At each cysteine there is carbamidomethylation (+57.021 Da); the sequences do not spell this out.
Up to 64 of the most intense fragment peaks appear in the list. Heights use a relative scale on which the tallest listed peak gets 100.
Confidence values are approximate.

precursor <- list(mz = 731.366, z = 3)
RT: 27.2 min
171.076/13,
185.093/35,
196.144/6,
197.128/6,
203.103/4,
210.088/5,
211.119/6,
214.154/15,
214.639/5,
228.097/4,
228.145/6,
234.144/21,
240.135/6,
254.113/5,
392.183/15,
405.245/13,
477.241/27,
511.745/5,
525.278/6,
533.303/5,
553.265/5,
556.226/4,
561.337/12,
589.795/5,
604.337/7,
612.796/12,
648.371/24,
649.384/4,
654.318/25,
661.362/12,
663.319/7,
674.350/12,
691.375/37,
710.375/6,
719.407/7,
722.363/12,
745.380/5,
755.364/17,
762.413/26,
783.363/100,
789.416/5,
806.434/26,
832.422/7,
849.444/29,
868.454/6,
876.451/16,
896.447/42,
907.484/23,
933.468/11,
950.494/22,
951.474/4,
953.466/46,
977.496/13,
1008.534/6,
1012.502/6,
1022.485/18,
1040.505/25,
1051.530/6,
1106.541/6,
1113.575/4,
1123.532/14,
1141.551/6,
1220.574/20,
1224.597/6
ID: ARPEAEEIGSTTTSASAQK(carb)SK (prob. 90%)
PTMs: carbamylation on K19 | Molecular formula: C88H150N28O37 | Theoretical neutral mass: 2191.0717 Da | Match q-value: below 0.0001 | Protein match: Signal peptidase complex subunit 1 (DPMN_119604, A0A9D4JS31) | Position in protein: 86-106 | Precursor neutral mass: 2191.076 Da | Order not fixed by the main ion series: A1-R2, P3-A5, S20-K21
Labelled peaks: y2 +SK (234.144), y3 +K(carb) (405.245), y4 +Q (533.303), y5 +A (604.337), y6 +S (691.375), y7 +A (762.413), y8 +S (849.444), y9 +T (950.494), y10 +T (1051.530), b2 +AR (228.145), b5 +PEA (525.278), b6 +E (654.318), b7 +E (783.363), b7 2+ (392.183), b8 +I (896.447), b9 +G (953.466), b9 2+ (477.241), b10 +S (1040.505), b11 +T (1141.551), y6-NH3 (674.350), y7-NH3 (745.380), y8-NH3 (832.422), y9-NH3 (933.468), b2-NH3 (211.119), b10-H2O (1022.485), b10-H2O 2+ (511.745), b11-H2O (1123.532), b12-H2O (1224.597), b12-H2O 2+ (612.796), b13-H2O 2+ (663.319), a7 (755.364), a8 (868.454), a10 (1012.502), int TT-H2O (185.093), int TT (203.103), int PEAEE (556.226)

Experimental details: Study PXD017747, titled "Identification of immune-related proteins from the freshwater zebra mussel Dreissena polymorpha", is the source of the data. The sample is from Dreissena polymorpha. Digested with trypsin. Mass spectrometer used: Q Exactive HF.